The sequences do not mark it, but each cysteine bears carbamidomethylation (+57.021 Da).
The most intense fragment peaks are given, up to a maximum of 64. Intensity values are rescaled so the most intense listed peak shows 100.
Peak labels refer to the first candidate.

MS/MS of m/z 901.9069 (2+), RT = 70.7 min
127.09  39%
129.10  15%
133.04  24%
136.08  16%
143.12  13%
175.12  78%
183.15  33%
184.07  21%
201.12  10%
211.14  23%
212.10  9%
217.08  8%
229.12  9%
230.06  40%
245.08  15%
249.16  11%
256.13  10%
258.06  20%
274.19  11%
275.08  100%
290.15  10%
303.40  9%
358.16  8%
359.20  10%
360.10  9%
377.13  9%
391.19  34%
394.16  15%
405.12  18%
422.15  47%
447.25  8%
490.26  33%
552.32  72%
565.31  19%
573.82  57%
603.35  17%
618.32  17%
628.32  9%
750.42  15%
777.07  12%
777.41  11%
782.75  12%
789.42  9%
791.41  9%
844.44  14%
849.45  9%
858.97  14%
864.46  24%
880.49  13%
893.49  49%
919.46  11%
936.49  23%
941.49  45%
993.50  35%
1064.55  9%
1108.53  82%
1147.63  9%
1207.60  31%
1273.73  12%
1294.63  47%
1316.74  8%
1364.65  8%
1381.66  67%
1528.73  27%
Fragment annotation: 275.08 = b2; 1108.53 = y9; 175.12 = y1; 1381.66 = y12; 1294.63 = y11; 422.15 = b3; 993.50 = y8; 391.19 = y3; 490.26 = y4; 1207.60 = y10; 1528.73 = y13; 864.46 = y7; 133.04 = a1; 258.06 = b2-NH3; 405.12 = b3-NH3; 603.35 = y5; 750.42 = y6; 394.16 = a3; 245.08 = int. DE; 201.12 = int. VT; 290.15 = y2; 217.08 = int. TD
Interpretation: CNFSSVDENFIVTDR, 99%
PTMs: only the fixed ones
Elemental formula: C76H115N21O28S
Calculated mass: 1801.7941 Da
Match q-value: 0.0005
Protein match: 2,3-bisphosphoglycerate-independent phosphoglycerate mutase (apgM, Q6LXB3)
Position in protein: 94-108
Neutral mass: 1801.799 Da

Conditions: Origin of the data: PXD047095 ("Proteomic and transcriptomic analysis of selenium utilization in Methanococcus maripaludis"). Organism of origin: Methanococcus maripaludis. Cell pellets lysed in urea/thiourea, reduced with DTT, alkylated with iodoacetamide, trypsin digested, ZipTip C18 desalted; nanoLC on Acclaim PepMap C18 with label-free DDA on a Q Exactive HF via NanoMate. Conditions of this sample: strain: JJ (DSM 2067); genome: CP026606; material: cells; medium: McSe medium. Cleaved with trypsin. Fragmentation was done with HCD.